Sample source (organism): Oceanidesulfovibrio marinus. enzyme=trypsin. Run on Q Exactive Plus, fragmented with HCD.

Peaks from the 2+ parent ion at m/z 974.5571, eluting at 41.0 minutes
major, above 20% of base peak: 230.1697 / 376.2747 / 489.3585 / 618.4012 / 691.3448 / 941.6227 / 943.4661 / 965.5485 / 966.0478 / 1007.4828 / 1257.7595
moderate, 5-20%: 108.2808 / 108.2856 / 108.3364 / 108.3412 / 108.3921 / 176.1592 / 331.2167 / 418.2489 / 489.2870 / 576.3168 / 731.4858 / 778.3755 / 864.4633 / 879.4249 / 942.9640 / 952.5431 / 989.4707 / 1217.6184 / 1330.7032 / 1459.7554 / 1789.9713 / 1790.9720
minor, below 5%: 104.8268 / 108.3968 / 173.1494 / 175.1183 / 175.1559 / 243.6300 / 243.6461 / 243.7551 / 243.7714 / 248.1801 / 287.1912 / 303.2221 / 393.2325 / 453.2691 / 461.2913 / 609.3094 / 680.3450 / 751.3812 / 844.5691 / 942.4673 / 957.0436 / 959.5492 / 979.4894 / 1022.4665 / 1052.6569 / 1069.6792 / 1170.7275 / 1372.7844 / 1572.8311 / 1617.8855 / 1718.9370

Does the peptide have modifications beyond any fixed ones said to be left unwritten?
Yes, this peptide carries a TMT 6/10/11-plex tag on the N-terminus and a TMT 6/10/11-plex tag on K14.

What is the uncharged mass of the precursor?
1947.100 Da, i.e. (m/z − 1.00728) × 2.

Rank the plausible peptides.
[+229.1629]-TSASDSTQPLLELK[+229.1629]
Chance of being right: 99%

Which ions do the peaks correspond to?
691.3448 is b_5+; 941.6227 is y_6+; 376.2747 is y_1+; 230.1697 is whole tag; 1007.4828 is b_8+; 489.3585 is y_2+; 966.0478 is precursor-NH3++; 618.4012 is y_3+; 965.5485 is precursor-H2O++; 1257.7595 is y_9+; 331.2167 is b_1+; 489.2870 is b_3+; 731.4858 is y_4+; 1459.7554 is b_12+; 879.4249 is b_7+; 418.2489 is b_2+; 1330.7032 is b_11+; 778.3755 is b_6+; 1217.6184 is b_10+; 576.3168 is b_4+; 989.4707 is b_8-H2O+; 979.4894 is a_8+; 1069.6792 is y_7+; 1572.8311 is b_13+; 303.2221 is a_1+; 1170.7275 is y_8+; 461.2913 is a_3+; 1617.8855 is y_13+; 1372.7844 is y_10+; 453.2691 is internal-PLLE; 1052.6569 is y_7-NH3+; 844.5691 is y_5+
Probable second peptide in the scan: [+229.1629]-YSEAAIWSASGEFM[+15.9949]R, 2+, precursor 975.47. Ions: 175.1183 is y_1+; 609.3094 is b_3+; 680.3450 is b_4+; 751.3812 is b_5+; 864.4633 is b_6+